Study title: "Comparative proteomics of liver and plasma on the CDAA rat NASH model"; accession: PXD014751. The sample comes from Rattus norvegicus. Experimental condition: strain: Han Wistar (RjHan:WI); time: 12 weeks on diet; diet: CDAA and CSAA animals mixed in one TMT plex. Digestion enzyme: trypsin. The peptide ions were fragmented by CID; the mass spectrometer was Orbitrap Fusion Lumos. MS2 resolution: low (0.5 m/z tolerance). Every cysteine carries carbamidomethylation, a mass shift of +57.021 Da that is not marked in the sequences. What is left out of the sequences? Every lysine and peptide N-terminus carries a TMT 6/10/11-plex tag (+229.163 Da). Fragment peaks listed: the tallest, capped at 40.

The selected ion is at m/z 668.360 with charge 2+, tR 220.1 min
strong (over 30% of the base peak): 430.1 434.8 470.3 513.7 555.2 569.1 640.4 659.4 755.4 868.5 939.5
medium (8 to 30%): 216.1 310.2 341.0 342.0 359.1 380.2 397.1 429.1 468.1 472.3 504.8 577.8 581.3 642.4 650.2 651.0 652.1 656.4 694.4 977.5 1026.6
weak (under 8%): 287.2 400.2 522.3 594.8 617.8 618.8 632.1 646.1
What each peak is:
- 939.5: b_6
- 868.5: b_5
- 659.4: prec-H2O 2+
- 755.4: b_4
- 1026.6: b_7
- 468.1: y_4
- 397.1: y_3
- 642.4: b_3
- 581.3: y_5
- 977.5: y_8
- 694.4: y_6
- 359.1: b_1
- 310.2: y_2
- 380.2: y_3-NH3
What it could be:
- EPWLLASQY 99%
Modified residues: only the fixed ones
Explained intensity: 41%
Backbone bonds with an ion: 6 of 8
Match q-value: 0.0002
Stretches of unproven order: P2-W3, Q8-Y9